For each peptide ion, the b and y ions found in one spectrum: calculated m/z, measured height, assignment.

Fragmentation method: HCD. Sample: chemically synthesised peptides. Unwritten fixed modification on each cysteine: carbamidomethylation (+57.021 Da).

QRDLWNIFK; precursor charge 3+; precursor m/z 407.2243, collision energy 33
- 147.11	100 <y1>
- 407.27	84 <y3>
- 294.18	72 <y2>
- 400.19	72 <b3>
- 513.28	48 <b4>
- 521.31	23 <y4>
- 261.16	15 <y4 2+>
- 468.25	13 <y7 2+>
- 699.36	10 <b5>
- 813.40	8 <b6>
- 200.60	5 <b3 2+>

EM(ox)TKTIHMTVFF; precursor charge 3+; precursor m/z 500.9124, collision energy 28
- 166.09	100 <y1>
- 545.26	31 <b9 2+>
- 594.79	16 <b10 2+>
- 313.15	15 <y2>
- 494.73	8 <b8 2+>
- 429.21	7 <b7 2+>
- 277.09	5 <b2>
- 857.42	4 <b7>
- 668.33	2 <b11 2+>
- 378.13	2 <b3>
- 720.36	1 <b6>
- 1188.58	1 <b10>

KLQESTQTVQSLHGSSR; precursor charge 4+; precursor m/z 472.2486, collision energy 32
- 406.20	100 <y4>
- 543.26	90 <y5>
- 536.28	81 <y10 2+>
- 743.38	66 <y7>
- 436.22	63 <y8 2+>
- 485.76	63 <y9 2+>
- 272.14	47 <y5 2+>
- 871.44	45 <y8>
- 372.19	34 <y7 2+>
- 499.29	31 <b4>
- 656.35	27 <y6>
- 370.24	25 <b3>
- 586.32	22 <b5>
- 687.37	19 <b6>
- 242.19	12 <b2>
- 349.18	11 <y3>
- 175.12	10 <y1>
- 458.74	10 <b8 2+>
- 600.31	10 <y11 2+>
- 815.43	9 <b7>
- 262.15	9 <y2>
- 970.51	7 <y9>
- 328.68	7 <y6 2+>
- 463.24	4 <y13 3+>
- 324.17	4 <y9 3+>
- 916.47	4 <b8>
- 293.66	3 <b5 2+>
- 250.15	2 <b4 2+>
- 650.83	2 <y12 2+>
- 1071.55	2 <y10>
- 856.43	1 <b16 2+>
- 291.15	1 <y8 3+>
- 344.19	1 <b6 2+>
- 571.29	1 <b16 3+>

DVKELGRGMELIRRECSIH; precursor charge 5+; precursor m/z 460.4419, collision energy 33
- 156.08	100 <y1>
- 652.67	24 <y16 3+>
- 609.65	9 <y15 3+>
- 395.22	7 <y9 3+>
- 269.16	5 <y2>
- 215.10	5 <b2>
- 438.23	4 <y10 3+>
- 592.32	3 <y9 2+>
- 749.41	2 <b13 2+>
- 500.92	2 <y12 3+>
- 695.37	2 <y17 3+>
- 571.96	2 <y14 3+>
- 535.78	2 <y8 2+>